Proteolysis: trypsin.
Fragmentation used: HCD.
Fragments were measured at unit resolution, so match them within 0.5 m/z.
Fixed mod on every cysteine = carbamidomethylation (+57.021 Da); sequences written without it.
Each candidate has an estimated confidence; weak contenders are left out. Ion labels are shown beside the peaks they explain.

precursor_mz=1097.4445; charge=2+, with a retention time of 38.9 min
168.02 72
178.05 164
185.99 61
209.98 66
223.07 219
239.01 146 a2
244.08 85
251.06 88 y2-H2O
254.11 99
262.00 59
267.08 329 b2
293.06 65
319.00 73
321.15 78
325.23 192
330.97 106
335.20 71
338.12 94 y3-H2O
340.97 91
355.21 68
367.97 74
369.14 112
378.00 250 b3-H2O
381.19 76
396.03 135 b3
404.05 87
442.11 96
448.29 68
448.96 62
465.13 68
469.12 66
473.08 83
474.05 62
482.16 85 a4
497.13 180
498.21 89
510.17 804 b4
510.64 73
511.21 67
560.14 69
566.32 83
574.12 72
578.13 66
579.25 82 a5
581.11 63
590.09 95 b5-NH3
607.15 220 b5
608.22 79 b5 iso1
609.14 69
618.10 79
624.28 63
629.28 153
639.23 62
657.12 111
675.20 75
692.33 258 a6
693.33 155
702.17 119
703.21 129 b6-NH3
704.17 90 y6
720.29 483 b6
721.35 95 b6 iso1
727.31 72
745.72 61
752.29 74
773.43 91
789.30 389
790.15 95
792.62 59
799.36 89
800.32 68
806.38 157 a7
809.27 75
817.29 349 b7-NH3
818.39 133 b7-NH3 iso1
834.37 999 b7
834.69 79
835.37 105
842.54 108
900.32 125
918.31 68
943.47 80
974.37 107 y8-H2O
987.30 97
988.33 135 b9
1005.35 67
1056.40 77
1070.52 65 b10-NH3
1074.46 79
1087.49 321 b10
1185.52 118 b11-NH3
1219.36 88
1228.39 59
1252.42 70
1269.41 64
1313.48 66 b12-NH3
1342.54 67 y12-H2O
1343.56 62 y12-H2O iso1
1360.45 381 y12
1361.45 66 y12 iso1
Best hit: HEENPINPGVDQCCTSSYS (near certain)
Mods: only the fixed ones
Monoisotopic mass: 2192.8739 Da
Precursor mass error: +0.3 ppm
Matched intensity: 51%
Bonds covered: 9 of 18
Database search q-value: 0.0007
Measured neutral mass: 2192.874 Da
Peptide ends: one end was not made by the enzyme
Order taken from the database: H1-E2, P8-G9, D11-C13, C14-S19